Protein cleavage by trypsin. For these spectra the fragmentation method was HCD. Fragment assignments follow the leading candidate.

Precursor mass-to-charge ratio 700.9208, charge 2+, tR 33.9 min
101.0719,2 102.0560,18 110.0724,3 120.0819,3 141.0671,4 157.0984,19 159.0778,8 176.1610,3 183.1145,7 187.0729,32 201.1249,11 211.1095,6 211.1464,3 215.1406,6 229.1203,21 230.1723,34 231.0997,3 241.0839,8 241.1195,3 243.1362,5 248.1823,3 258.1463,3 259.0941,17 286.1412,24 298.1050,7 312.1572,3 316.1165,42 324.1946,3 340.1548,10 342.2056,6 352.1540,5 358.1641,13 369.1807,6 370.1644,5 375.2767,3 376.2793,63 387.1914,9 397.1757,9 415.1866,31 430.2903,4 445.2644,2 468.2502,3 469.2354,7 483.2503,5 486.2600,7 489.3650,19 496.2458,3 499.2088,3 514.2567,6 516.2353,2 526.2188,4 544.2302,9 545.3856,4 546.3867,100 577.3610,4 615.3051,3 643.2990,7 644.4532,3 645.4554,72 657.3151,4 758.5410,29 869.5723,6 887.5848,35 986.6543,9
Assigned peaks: 376.2793: y1 | 489.3650: y2 | 546.3867: y3 | 645.4554: y4 | 758.5410: y5 | 887.5848: y6 | 986.6543: y7 | 157.0984: b2 | 286.1412: b3 | 415.1866: b4 | 514.2567: b5 | 643.2990: b6 | 869.5723: y6-H2O | 397.1757: b4-H2O | 496.2458: b5-H2O | 258.1463: a3 | 387.1914: a4 | 486.2600: a5 | 615.3051: a6 | 159.0778: int(GE-CO) | 187.0729: int(GE) | 201.1249: int(EV-CO) | 211.1095: int(EV-H2O) | 215.1406: int(EI-CO) | 229.1203: int(EV) | 231.0997: int(EE-CO) | 241.0839: int(EE-H2O) | 243.1362: int(EI) | 259.0941: int(EE) | 298.1050: int(GEE-H2O) | 316.1165: int(GEE) | 324.1946: int(VEI-H2O) | 340.1548: int(EEV-H2O) | 342.2056: int(VEI) | 358.1641: int(EEV) | 102.0560: E immonium | 230.1723: whole tag
Candidate peptides:
* VGEEVEIVGIK[+229.1629]: 99%
Modified residues: a TMT 6/10/11-plex tag on K11
Theoretical neutral mass: 1399.8125 Da
Precursor mass error: +10.4 ppm
Bonds covered: 9 of 10
Order taken from the database: V1-G2